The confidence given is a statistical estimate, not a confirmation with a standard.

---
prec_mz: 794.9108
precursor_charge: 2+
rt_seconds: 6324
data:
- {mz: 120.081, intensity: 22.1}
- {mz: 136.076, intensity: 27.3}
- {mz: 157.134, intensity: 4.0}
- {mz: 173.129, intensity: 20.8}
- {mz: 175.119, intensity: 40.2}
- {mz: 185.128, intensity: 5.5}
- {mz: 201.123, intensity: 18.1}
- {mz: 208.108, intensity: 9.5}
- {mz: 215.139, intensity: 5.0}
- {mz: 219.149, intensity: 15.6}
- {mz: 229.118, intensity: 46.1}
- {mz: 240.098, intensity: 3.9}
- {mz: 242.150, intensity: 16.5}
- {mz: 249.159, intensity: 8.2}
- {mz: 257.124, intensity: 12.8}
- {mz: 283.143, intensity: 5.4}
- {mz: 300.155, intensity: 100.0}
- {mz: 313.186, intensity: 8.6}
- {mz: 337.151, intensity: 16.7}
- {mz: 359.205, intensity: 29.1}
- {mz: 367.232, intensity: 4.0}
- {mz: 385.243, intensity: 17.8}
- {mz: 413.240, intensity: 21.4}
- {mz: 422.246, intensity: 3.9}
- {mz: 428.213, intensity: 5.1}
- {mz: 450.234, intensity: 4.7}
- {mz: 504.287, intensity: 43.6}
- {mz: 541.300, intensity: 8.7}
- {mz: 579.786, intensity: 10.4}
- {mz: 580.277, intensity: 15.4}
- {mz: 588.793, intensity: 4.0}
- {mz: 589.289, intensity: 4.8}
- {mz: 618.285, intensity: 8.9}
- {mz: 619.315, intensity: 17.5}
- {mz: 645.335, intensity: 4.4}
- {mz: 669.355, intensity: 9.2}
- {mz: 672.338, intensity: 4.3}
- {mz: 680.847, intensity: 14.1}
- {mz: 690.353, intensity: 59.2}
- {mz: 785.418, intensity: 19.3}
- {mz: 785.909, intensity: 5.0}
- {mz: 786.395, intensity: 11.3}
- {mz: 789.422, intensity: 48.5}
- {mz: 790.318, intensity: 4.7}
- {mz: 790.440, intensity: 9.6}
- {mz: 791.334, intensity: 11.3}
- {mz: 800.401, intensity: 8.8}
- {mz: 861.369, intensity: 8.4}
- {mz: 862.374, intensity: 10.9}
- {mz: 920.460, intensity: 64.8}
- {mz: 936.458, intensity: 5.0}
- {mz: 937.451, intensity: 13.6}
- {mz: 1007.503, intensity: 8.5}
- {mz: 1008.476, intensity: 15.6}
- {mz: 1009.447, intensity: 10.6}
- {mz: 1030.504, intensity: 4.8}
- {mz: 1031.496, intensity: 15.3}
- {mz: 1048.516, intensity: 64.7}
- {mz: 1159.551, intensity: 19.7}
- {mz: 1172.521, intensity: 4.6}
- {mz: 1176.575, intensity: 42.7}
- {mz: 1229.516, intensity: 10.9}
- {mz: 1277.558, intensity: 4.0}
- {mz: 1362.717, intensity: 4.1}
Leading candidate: LDALQQMVADSNKR
Estimated confidence: 0.99
Modifications: none
Formula: C65H113N21O23S
Precursor mass error: +2.0 ppm
Bond coverage: 10 of 13
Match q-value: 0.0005
Precursor neutral mass: 1587.807 Da
Termini: one end was not made by the enzyme
Fragment assignments:
* 300.16 = b3
* 920.46 = y8
* 1048.52 = y9
* 690.35 = y6
* 789.42 = y7
* 229.12 = b2
* 504.29 = y4
* 1176.58 = y10
* 175.12 = y1
* 413.24 = b4
* 1159.55 = y10-17
* 201.12 = a2
* 385.24 = a4
* 619.32 = y5
* 242.15 = int LQ
* 580.28 = y10-17^2
* 1031.50 = y9-17
* 680.85 = y12^2
* 257.12 = int QQ
* 786.40 = p-17^2
* 579.79 = y10-18^2
* 669.36 = b6
* 800.40 = b7
* 541.30 = b5
* 313.19 = int ALQ
* 185.13 = int AL
* 428.21 = int DALQ
* 785.91 = p-18^2
* 1030.50 = y9-18
* 645.34 = y11^2
* 672.34 = y6-18
* 157.13 = int AL-28
* 588.79 = y10^2

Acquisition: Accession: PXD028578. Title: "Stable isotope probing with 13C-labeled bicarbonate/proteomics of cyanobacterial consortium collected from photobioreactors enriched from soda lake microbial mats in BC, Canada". Species: Phormidium sp. OSCR. Sample conditions: material: cell pellet; treatment: 13C-bicarbonate (2% 13C); setting: stirred photobioreactor, 16:8 h light:dark. Proteins were cut into peptides with trypsin. Mass spectrometer: Q Exactive. Fragmentation method: HCD.